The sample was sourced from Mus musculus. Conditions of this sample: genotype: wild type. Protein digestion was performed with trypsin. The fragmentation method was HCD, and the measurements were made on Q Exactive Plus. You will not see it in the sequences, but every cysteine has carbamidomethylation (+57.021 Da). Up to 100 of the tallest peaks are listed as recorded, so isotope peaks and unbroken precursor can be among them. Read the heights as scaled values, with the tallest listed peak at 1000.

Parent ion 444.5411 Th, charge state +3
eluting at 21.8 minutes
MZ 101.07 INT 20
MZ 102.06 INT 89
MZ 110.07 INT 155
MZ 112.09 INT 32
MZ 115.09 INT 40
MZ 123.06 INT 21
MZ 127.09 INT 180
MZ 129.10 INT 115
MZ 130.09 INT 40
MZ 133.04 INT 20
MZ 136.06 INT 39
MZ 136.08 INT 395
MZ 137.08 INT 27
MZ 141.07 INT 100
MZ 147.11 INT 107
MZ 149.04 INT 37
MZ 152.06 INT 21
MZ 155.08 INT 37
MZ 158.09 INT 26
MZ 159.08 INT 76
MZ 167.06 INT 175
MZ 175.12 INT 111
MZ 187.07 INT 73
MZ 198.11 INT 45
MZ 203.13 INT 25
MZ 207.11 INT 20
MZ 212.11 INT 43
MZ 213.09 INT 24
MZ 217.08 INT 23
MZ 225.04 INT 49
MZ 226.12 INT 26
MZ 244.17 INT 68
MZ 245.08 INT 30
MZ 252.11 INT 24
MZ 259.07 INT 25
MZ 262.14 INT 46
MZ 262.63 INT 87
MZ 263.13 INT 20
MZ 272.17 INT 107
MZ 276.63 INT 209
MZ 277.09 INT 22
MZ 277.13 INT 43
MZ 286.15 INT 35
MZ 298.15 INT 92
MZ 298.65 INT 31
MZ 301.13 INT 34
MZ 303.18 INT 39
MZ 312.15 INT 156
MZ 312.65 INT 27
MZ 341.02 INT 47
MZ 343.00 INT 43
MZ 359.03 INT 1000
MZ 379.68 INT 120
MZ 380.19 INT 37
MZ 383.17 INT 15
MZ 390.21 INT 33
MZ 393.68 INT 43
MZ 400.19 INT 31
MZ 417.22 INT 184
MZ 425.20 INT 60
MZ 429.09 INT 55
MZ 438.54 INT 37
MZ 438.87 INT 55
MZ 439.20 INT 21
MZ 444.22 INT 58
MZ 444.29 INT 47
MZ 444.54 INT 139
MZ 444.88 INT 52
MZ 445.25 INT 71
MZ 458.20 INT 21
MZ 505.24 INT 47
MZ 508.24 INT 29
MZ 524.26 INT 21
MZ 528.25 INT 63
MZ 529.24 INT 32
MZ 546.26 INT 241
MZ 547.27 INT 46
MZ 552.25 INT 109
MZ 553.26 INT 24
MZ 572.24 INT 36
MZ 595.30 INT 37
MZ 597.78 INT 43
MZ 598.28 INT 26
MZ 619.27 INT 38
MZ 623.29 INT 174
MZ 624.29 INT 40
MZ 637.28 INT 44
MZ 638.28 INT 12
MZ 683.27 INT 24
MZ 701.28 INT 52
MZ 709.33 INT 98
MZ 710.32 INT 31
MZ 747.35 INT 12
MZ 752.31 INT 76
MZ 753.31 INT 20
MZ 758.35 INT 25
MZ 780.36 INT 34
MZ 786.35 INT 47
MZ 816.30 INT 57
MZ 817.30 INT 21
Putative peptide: HREEAYENQR
Confidence: 0.99
Mods: none
Molecular formula: C54H82N20O20
Monoisotopic mass: 1330.6014 Da
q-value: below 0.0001
Source protein: Tectonin beta-propeller repeat-containing protein 1 (Tecpr1, Q80VP0)
Residues: 67-76
Assigned peaks:
m/z 175.12: y1 +R
m/z 303.18: y2 +Q
m/z 417.22: y3 +N
m/z 546.26: y4 +E
m/z 709.33: y5 +Y
m/z 780.36: y6 +A
m/z 597.78: y9++ +REE
m/z 212.11: b3++ +HRE
m/z 552.25: b4 +E
m/z 276.63: b4++
m/z 623.29: b5 +A
m/z 312.15: b5++
m/z 786.35: b6 +Y
m/z 393.68: b6++
m/z 458.20: b7++ +E
m/z 158.09: y1-NH3
m/z 286.15: y2-NH3
m/z 400.19: y3-NH3
m/z 528.25: y4-H2O
m/z 529.24: y4-NH3
m/z 524.26: a4
m/z 595.30: a5
m/z 438.54: prec-H2O+++
m/z 438.87: prec-NH3+++
m/z 444.54: prec+++
m/z 101.07: imm. Q
m/z 102.06: imm. E
m/z 110.07: imm. H
m/z 112.09: imm. R-NH3
m/z 136.08: imm. Y
m/z 137.08: imm. Y 13C
m/z 277.13: b4++ 13C
m/z 312.65: b5++ 13C
m/z 439.20: prec-NH3+++ 13C
m/z 444.88: prec+++ 13C
m/z 547.27: y4 13C
m/z 553.26: b4 13C
m/z 598.28: y9++ 13C
m/z 624.29: b5 13C
m/z 710.32: y5 13C